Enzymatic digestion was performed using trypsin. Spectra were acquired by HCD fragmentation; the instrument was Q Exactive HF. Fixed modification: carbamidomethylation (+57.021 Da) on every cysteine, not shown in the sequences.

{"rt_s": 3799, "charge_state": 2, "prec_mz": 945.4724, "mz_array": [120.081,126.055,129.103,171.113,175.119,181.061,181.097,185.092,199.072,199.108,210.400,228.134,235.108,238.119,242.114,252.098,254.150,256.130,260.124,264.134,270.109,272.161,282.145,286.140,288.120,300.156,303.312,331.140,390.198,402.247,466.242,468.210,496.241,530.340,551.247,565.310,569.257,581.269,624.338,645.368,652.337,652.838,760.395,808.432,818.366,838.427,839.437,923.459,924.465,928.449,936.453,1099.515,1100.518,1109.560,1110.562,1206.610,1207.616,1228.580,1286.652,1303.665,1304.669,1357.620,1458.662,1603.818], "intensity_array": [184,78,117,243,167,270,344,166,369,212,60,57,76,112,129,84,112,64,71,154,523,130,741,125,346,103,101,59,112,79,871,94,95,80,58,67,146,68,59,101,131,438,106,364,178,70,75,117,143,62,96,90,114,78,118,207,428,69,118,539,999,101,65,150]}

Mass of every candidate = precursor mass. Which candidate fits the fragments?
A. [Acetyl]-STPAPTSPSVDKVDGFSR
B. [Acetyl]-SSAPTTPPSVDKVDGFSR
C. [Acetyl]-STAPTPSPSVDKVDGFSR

B fits best.

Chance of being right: 99%
Assigned peaks:
120.081: imm F
175.119: y1+
199.072: b2-H2O+
238.119: internal SAP-H2O
256.130: internal SAP
260.124: a3+
264.134: internal PPS-H2O
270.109: b3-H2O+
282.145: internal PPS
288.120: b3+
300.156: internal PTT
466.242: y4+
468.210: b5-H2O+
496.241: internal PPSVD
569.257: b6-H2O+
581.269: y5+
624.338: internal PPSVDK
652.337: y12++
808.432: y7+
923.459: y8+
936.453: precursor-H2O++
1109.560: y10+
1206.610: y11+
1303.665: y12+